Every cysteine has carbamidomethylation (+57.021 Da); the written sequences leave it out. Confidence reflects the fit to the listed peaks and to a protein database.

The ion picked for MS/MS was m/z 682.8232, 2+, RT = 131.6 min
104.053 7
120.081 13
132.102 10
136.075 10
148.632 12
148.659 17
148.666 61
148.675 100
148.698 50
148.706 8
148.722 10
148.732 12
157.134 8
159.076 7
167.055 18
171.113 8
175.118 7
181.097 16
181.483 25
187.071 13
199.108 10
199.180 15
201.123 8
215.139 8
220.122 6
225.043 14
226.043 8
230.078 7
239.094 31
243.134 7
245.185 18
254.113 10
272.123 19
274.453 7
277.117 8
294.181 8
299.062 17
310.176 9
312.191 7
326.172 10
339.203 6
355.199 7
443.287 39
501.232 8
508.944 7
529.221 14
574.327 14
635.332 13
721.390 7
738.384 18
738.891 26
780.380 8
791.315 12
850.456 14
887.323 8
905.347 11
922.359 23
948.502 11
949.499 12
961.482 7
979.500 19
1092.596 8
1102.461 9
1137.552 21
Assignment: GEDNIDFMPTIL
Confidence: 99%
Calculated mass: 1363.6330 Da | Precursor mass error: -0.8 ppm | Share of listed intensity explained: 24% | Backbone bonds with an ion: 8 of 11 | Protein match: DNA replication licensing factor MCM5 (MCM5, P33992) | Location: 500-511 | Organism: Homo sapiens | Order not shown by the fragments: G1-E2, D3-N4, P9-T10
Fragment matches:
104.053 7 imm(M)
120.081 13 imm(F)
132.102 10 y1
136.075 10 ?
148.632 12 ?
148.659 17 ?
148.666 61 ?
148.675 100 ?
148.698 50 ?
148.706 8 ?
148.722 10 ?
148.732 12 ?
157.134 8 ?
159.076 7 a2
167.055 18 ?
171.113 8 ?
175.118 7 ?
181.097 16 ?
181.483 25 ?
187.071 13 b2
199.108 10 ?
199.180 15 ?
201.123 8 ?
215.139 8 ?
220.122 6 ?
225.043 14 ?
226.043 8 ?
230.078 7 ?
239.094 31 ?
243.134 7 ?
245.185 18 y2
254.113 10 ?
272.123 19 ?
274.453 7 ?
277.117 8 ?
294.181 8 int(PTI-H2O)
299.062 17 ?
310.176 9 ?
312.191 7 int(PTI)
326.172 10 ?
339.203 6 ?
355.199 7 ?
443.287 39 y4
501.232 8 a5
508.944 7 ?
529.221 14 b5
574.327 14 y5
635.332 13 ?
721.390 7 y6
738.384 18 ?
738.891 26 ?
780.380 8 ?
791.315 12 b7
850.456 14 ?
887.323 8 ?
905.347 11 b8-NH3
922.359 23 b8
948.502 11 ?
949.499 12 y8
961.482 7 ?
979.500 19 ?
1092.596 8 ?
1102.461 9 b10-H2O
1137.552 21 ?

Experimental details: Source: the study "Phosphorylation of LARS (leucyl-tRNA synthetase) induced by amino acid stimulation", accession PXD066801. Sample origin: Homo sapiens. The study asks which post-translational modifications leucyl-tRNA synthetase (LARS) acquires when cells are stimulated with amino acids, linked to its lysosomal, mTORC1-activating role. FLAG-tagged LARS expressed in HEK293T cells was affinity-purified after 24 h amino acid starvation or after 1 h amino acid restimulation, and the LARS gel band was analysed for phosphorylation. Protease used: trypsin. MS instrument: Orbitrap Eclipse.